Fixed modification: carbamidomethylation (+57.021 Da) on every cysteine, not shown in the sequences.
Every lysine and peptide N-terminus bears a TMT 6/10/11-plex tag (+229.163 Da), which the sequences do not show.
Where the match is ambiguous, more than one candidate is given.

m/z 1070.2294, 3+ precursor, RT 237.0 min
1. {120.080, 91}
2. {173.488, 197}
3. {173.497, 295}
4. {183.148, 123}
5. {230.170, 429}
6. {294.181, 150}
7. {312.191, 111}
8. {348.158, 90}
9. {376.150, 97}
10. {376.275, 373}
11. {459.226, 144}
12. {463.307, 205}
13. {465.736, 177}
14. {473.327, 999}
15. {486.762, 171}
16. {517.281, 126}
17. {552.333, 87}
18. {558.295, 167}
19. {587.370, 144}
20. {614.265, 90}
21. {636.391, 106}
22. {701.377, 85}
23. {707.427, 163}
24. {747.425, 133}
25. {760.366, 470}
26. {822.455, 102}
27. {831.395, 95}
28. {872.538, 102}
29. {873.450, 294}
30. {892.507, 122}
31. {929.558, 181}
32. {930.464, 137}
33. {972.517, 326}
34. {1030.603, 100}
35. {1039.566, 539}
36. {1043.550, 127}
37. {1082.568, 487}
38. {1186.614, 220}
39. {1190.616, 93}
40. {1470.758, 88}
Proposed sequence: TADQDLVVDVGQPLTM(+15.99)VVPYDAYPK, probability 99%
Mods: oxidation on M16 | Chemical formula: C139[13C]8H232N30[15N]2O45S | Theoretical neutral mass: 3207.6779 Da | Error: -3.6 ppm | Bonds covered: 12 of 24 | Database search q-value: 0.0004 | Neutral mass: 3207.666 Da
Matched peaks:
- 473.327: y2
- 1082.568: y7
- 760.366: b5
- 230.170: cleaved tag
- 376.275: y1
- 972.517: b7
- 873.450: b6
- 1186.614: b9
- 558.295: int(PLTM(+15.99)V)
- 707.427: y4
- 294.181: int(PLT-H2O)
- 459.226: int(PLTM(+15.99))
- 517.281: b3
- 312.191: int(PLT)
- 636.391: y3
- 822.455: y5
- 376.150: int(PYD)
- 348.158: int(TM(+15.99)V)
- 1470.758: b12

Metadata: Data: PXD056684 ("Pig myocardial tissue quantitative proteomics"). The sample was sourced from Sus scrofa domesticus. Sample details: strain: Large White; material: myocardial tissue. Digestion protease: trypsin. Tandem mass spectra were obtained on Orbitrap Fusion by means of HCD fragmentation.